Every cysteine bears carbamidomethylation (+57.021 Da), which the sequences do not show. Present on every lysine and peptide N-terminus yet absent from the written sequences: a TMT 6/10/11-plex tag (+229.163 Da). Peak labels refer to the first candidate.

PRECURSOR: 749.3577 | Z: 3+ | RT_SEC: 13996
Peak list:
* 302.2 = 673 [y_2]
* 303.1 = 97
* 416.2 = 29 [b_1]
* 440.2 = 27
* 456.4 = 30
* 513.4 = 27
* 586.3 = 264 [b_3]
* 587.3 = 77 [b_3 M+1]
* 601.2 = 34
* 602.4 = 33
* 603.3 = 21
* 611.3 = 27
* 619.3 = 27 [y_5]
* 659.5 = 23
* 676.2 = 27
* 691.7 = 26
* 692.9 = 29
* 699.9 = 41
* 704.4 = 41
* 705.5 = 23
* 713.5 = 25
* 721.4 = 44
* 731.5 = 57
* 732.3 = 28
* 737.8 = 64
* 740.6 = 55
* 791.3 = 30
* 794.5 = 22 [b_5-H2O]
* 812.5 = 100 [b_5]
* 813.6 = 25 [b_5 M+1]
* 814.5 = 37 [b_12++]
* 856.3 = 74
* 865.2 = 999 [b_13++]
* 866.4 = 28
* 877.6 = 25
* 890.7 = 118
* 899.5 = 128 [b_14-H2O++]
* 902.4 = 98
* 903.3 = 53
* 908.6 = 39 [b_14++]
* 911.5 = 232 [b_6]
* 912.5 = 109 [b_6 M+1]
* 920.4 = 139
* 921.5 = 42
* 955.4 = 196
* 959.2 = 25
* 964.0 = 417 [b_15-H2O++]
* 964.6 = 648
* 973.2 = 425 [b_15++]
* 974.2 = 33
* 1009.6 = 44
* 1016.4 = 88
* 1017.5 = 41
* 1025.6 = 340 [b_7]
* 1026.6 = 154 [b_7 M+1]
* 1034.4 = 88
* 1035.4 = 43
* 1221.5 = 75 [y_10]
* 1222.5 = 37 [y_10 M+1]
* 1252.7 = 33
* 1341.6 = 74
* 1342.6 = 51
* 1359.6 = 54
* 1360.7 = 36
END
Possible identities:
* WGLPEVNPETM[Oxidation]QTSEPW: 90%
PTMs: oxidation on M11 | Formula: C98[13C]4H149N22[15N]O32S | Calculated monoisotopic mass: 2245.0564 Da | Precursor error: -2.3 ppm | Explained intensity: 60% | Bond coverage: 9 of 16 | Taxon: Rattus norvegicus | Specificity: one end was not made by the enzyme | Stretches of unproven order: G2-L3, P4-E5, P8-Q12, P16-W17

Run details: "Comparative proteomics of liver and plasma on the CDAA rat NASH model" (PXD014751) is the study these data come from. The biological source of the sample is Rattus norvegicus. The sample: strain: Han Wistar (RjHan:WI); time: 12 weeks on diet; diet: CDAA and CSAA animals mixed in one TMT plex. The proteins had been digested by trypsin. Spectra from Orbitrap Fusion Lumos, fragmentation method CID. Fragments were measured at unit resolution, so match them within 0.5 m/z.